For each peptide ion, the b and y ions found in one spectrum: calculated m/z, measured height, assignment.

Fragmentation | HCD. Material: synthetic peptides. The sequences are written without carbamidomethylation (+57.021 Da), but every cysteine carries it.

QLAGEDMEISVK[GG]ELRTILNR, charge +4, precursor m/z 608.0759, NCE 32
175.119 30 y(1)
242.150 40 b(2)
313.187 20 b(3)
443.285 100 y(7)++
481.619 40 y(11)+++
499.251 20 b(5)
507.806 40 y(8)++
519.314 40 y(12)+++
606.008 30 y(14)+++
614.278 50 b(6)
628.875 220 y(9)++
678.410 210 y(10)++
706.372 50 y(17)+++
721.926 999 y(11)++
730.051 20 y(18)+++
745.319 40 b(7)
778.468 500 y(12)++
842.989 320 y(13)++
874.361 40 b(8)
908.509 70 y(14)++
966.023 90 y(15)++

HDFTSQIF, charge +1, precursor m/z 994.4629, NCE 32
253.093 999 b(2)
400.162 360 b(3)
501.209 190 b(4)
588.241 80 b(5)
716.300 350 b(6)
829.384 120 b(7)

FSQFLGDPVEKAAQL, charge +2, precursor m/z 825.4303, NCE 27
132.102 20 y(1)
235.108 70 b(2)
260.160 310 y(2)
331.198 80 y(3)
363.166 659 b(3)
402.235 20 y(4)
428.250 20 y(8)++
510.235 480 b(4)
530.330 240 y(5)
623.319 290 b(5)
624.817 20 b(11)++
659.372 190 y(6)
660.335 120 b(12)++
680.340 70 b(6)
695.854 150 b(13)++
708.380 50 y(13)++
751.896 20 y(14)++
758.441 20 y(7)
759.883 180 b(14)++
795.367 230 b(7)
855.493 999 y(8)
970.520 160 y(9)
991.488 80 b(9)
1027.542 899 y(10)
1120.531 90 b(10)
1140.626 360 y(11)
1248.626 20 b(11)
1287.694 240 y(12)
1319.663 160 b(12)
1390.700 450 b(13)
1518.759 10 b(14)

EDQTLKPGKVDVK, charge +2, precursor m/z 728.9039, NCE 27
147.113 200 y(1)
245.077 20 b(2)
246.181 909 y(2)
361.208 160 y(3)
373.135 140 b(3)
460.277 80 y(4)
474.183 250 b(4)
542.840 50 y(10)++
548.803 40 b(10)++
587.267 210 b(5)
588.372 20 y(5)
606.317 120 b(11)++
606.869 440 y(11)++
645.393 40 y(6)
655.851 160 b(12)++
664.383 130 y(12)++
715.362 60 b(6)
742.446 999 y(7)
870.541 410 y(8)
983.625 130 y(9)
997.531 40 b(9)
1084.672 120 y(10)
1096.600 60 b(10)
1211.627 589 b(11)
1310.695 110 b(12)

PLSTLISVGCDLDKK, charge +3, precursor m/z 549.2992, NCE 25
147.113 40 y(1)
211.144 230 b(2)
252.163 10 y(4)++
275.208 180 y(2)
298.176 50 b(3)
389.692 30 y(6)++
390.235 30 y(3)
399.224 40 b(4)
418.203 120 y(7)++
467.737 100 y(8)++
503.319 30 y(4)
511.253 160 y(9)++
512.308 190 b(5)
567.795 100 y(10)++
618.346 40 y(5)
624.337 60 y(11)++
625.392 110 b(6)
674.861 80 y(12)++
712.424 70 b(7)
718.377 999 y(13)++
774.919 310 y(14)++
778.376 70 y(6)
835.398 310 y(7)
934.466 70 y(8)
1021.498 150 y(9)
1134.582 20 y(10)

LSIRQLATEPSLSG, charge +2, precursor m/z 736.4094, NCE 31
163.071 130 y(2)
201.123 130 b(2)
276.155 80 y(3)
363.187 30 y(4)
391.748 30 b(7)++
460.240 440 y(5)
470.309 40 b(4)
506.793 80 b(9)++
555.319 30 b(10)++
589.283 20 y(6)
598.367 40 b(5)
598.835 30 b(11)++
698.893 20 b(13)++
711.451 140 b(6)
782.488 220 b(7)
883.536 180 b(8)
1012.579 999 b(9)
1158.611 10 y(11)
1196.663 150 b(11)
1309.747 40 b(12)

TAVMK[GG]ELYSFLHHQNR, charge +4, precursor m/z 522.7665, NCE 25
173.092 320 b(2)
231.118 20 y(5)+++
272.160 110 b(3)
277.643 20 y(4)++
323.173 10 b(5)++
346.173 40 y(5)++
387.694 20 b(6)++
401.200 60 y(9)+++
402.715 30 y(6)++
403.201 30 b(4)
417.220 30 y(3)
438.895 30 y(10)+++
444.236 30 b(7)++
476.249 90 y(7)++
512.262 20 b(12)+++
519.765 450 y(8)++
554.279 60 y(4)
562.622 150 y(12)+++
600.635 40 b(14)+++
601.297 859 y(9)++
606.302 490 y(13)+++
639.325 999 y(14)+++
645.339 20 b(5)
657.839 250 y(10)++
663.004 130 y(15)+++
691.338 40 y(5)
722.360 200 y(11)++
774.381 70 b(6)
804.422 10 y(6)
843.429 120 y(12)++
887.466 50 b(7)
908.949 30 y(13)++

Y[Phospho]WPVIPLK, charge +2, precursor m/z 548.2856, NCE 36
147.113 150 y(1)
260.197 70 y(2)
333.731 70 y(6)++
357.250 999 y(3)
430.116 190 b(2)
470.334 150 y(4)
527.169 10 b(3)
569.402 30 y(5)
666.455 450 y(6)

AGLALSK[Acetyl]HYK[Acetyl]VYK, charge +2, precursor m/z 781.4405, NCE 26
147.113 220 y(1)
242.150 460 b(3)
310.176 679 y(2)
313.187 559 b(4)
409.245 260 y(3)
426.271 180 b(5)
513.303 60 b(6)
525.293 40 y(7)++
568.809 190 y(8)++
577.322 230 b(10)++
579.350 210 y(4)
625.351 500 y(9)++
626.856 170 b(11)++
660.869 679 y(10)++
683.409 60 b(7)
708.388 50 b(12)++
717.411 250 y(11)++
742.413 330 y(5)
745.922 190 y(12)++
820.468 200 b(8)
879.472 619 y(6)
983.531 170 b(9)
1049.578 310 y(7)
1136.610 999 y(8)
1153.636 340 b(10)
1249.694 400 y(9)
1252.705 559 b(11)
1320.731 160 y(10)
1415.768 190 b(12)

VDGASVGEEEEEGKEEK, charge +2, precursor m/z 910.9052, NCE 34
147.113 60 y(1)
215.103 150 b(2)
272.124 390 b(3)
276.155 80 y(2)
343.161 110 b(4)
405.198 90 y(3)
430.193 80 b(5)
533.293 60 y(4)
590.314 260 y(5)
646.778 100 y(11)++
696.312 70 y(12)++
719.357 160 y(6)
739.828 110 y(13)++
775.347 40 y(14)++
803.858 80 y(15)++
848.400 120 y(7)
861.371 40 y(16)++
977.442 160 y(8)
1106.485 210 y(9)
1235.527 140 y(10)
1292.549 999 y(11)
1391.617 220 y(12)
1478.649 250 y(13)
1606.708 40 y(15)

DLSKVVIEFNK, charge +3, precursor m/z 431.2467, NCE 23
147.113 180 y(1)
229.118 320 b(2)
261.156 80 y(2)
316.150 30 b(3)
325.679 130 y(5)++
375.213 40 y(6)++
408.224 240 y(3)
488.795 40 y(8)++
532.311 999 y(9)++
537.267 549 y(4)
543.314 210 b(5)
642.382 390 b(6)
650.351 350 y(5)
749.419 220 y(6)
755.466 40 b(7)
848.488 160 y(7)